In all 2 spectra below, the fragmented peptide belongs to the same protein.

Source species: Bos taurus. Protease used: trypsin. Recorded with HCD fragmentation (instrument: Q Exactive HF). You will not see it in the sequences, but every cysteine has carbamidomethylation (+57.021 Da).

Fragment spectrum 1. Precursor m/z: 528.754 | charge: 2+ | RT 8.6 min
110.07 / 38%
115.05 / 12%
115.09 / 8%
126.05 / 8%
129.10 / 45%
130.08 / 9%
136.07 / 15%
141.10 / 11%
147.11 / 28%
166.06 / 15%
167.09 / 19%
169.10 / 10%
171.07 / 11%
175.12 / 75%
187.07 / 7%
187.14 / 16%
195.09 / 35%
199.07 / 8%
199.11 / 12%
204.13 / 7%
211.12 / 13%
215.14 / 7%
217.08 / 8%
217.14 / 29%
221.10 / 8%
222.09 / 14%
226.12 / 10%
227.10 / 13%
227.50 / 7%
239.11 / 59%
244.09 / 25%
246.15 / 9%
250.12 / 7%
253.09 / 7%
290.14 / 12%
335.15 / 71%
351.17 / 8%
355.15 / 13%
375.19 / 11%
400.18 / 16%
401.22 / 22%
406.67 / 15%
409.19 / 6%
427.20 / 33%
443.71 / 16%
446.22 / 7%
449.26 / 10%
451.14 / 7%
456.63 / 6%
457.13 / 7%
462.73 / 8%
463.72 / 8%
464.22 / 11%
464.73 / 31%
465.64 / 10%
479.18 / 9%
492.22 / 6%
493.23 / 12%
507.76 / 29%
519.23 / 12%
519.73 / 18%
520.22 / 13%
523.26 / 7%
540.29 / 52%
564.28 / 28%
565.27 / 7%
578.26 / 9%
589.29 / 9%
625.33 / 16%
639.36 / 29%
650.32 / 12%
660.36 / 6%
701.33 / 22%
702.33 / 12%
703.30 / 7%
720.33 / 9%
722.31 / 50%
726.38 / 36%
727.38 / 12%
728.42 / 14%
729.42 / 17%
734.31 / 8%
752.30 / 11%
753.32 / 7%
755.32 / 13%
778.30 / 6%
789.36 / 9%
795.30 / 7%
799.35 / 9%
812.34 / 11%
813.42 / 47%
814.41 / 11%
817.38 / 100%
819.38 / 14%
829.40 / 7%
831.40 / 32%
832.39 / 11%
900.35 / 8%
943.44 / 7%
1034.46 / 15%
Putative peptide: GGESSVIHDR (99%)
Peaks accounted for: 175.12 -> y1 | 540.29 -> y4 | 813.42 -> y7 | 110.07 -> immonium H | 726.38 -> y6 | 427.20 -> y3 | 639.36 -> y5 | 244.09 -> b3 | 115.05 -> b2 | 290.14 -> y2 | 462.73 -> y8-H2O++ | 523.26 -> y4-NH3 | 409.19 -> y3-H2O

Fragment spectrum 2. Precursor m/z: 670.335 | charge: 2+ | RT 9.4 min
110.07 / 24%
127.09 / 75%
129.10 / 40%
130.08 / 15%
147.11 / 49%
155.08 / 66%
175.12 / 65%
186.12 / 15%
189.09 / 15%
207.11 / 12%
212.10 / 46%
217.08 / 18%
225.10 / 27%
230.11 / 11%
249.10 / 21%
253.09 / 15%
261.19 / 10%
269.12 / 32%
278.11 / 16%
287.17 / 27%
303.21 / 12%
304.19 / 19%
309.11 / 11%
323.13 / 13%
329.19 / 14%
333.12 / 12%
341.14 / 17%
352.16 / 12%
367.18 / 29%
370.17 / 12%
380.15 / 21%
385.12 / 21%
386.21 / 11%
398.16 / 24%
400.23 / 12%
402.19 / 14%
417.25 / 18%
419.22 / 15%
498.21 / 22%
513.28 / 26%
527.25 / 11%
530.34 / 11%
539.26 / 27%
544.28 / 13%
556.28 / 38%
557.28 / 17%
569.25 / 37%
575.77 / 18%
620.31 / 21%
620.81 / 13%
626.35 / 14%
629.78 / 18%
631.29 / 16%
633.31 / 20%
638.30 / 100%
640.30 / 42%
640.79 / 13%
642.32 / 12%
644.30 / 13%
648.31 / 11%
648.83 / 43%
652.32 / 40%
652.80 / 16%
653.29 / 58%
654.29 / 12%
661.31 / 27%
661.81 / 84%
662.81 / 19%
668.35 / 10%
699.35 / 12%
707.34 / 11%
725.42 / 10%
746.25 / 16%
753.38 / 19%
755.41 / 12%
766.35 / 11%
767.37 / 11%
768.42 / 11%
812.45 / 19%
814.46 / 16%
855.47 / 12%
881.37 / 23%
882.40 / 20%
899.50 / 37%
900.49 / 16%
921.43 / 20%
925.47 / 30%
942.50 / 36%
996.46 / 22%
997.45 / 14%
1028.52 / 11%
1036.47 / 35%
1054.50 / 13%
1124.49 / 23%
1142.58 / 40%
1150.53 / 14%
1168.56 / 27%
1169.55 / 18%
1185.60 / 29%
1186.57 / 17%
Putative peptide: GPGGESSVIHDR(cit)K (90%)
Peaks accounted for: 661.81 -> precursor-NH3++ | 127.09 -> a2 | 155.08 -> b2 | 653.29 -> b8-H2O | 147.11 -> y1 | 212.10 -> b3 | 129.10 -> y1-H2O | 556.28 -> y4 | 942.50 -> y8 | 1036.47 -> b11 | 269.12 -> b4 | 925.47 -> y8-NH3 | 1185.60 -> y11 | 287.17 -> y2-NH3 | 539.26 -> y4-NH3 | 1168.56 -> y11-NH3 | 110.07 -> immonium H | 398.16 -> b5 | 380.15 -> b5-H2O | 633.31 -> y12-NH3++ | 921.43 -> b10 | 304.19 -> y2 | 130.08 -> y1-NH3 | 419.22 -> y3 | 402.19 -> y3-NH3 | 1054.50 -> y9-NH3 | 370.17 -> a5 | 855.47 -> y7

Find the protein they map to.
Periplakin (PPL, F1N2K8).